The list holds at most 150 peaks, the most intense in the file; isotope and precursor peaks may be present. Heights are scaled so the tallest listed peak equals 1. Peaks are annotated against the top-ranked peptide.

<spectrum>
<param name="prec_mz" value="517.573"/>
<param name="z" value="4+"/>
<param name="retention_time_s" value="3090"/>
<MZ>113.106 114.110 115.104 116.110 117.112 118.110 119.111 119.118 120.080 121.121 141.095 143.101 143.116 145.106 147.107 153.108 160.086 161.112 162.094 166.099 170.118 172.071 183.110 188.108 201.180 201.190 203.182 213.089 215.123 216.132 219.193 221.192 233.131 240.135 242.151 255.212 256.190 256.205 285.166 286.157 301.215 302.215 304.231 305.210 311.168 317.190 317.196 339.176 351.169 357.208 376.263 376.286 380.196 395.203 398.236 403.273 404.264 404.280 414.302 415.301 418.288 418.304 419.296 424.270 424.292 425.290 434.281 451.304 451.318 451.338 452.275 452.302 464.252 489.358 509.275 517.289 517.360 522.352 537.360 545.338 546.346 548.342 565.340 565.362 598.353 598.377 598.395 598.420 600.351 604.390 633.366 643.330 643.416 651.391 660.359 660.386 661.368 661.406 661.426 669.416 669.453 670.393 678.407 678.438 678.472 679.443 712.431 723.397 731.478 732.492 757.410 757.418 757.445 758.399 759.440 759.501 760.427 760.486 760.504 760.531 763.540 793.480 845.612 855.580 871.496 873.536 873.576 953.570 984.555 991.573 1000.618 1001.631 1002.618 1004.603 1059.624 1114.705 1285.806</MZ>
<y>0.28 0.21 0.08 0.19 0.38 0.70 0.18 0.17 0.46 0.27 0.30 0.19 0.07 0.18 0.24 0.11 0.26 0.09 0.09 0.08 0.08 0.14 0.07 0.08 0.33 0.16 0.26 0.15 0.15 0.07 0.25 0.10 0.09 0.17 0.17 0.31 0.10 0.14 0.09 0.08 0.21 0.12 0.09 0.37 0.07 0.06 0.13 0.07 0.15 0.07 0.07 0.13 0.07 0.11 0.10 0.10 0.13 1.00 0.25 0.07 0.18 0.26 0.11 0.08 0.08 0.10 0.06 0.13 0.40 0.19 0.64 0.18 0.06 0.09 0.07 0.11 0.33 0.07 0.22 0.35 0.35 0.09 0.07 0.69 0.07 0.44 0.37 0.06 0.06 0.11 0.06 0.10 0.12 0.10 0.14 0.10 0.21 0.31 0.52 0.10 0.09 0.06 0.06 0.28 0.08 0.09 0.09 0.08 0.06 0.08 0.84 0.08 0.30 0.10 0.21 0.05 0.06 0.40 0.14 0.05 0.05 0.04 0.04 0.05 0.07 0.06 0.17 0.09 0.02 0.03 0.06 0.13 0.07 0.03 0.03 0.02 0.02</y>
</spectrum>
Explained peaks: 451.318 y(1) | 598.395 y(2) | 669.416 y(3) | 953.570 y(6) | 404.280 b(1) | 604.390 b(3) | 661.426 b(4) | 760.486 b(5) | 873.576 b(6) | 1001.631 b(7) | 1114.705 b(8) | 643.416 b(4)-H2O | 376.286 a(1) | 732.492 a(5) | 305.210 cleaved tag | 113.106 reporter | 114.110 reporter | 115.104 reporter | 116.110 reporter | 117.112 reporter | 118.110 reporter | 119.111 reporter | 119.118 reporter | 121.121 reporter
Peptide matches:
  [iTRAQ8plex]-VISGVLQLGNIAFK[iTRAQ8plex], high, 99%
Elemental formula: C82[13C]14H163N23[15N]2O24
Monoisotopic mass: 2066.2713 Da
Intensity explained: 28%
Bonds covered: 10 of 13
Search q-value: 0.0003
From protein: Myosin-9 (Myh9, Q8VDD5)
Residues: 342-355
Species: Mus musculus
Neutral mass: 2066.263 Da

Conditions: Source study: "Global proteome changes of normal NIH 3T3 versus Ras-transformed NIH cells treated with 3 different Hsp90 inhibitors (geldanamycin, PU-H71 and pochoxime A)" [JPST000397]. The biological source of the sample is Mus musculus. Conditions of this sample: material: cultured fibroblast cells; time: 24 h treatment; medium: DMEM with 10% fetal bovine serum; mixed in run: normal NIH-3T3 and Ras-transformed NIH-3T3 cells treated with vehicle (DMSO), geldanamycin, PU-H71 or pochoxime A. Enzyme: trypsin. Note that the instrument was TripleTOF 5600.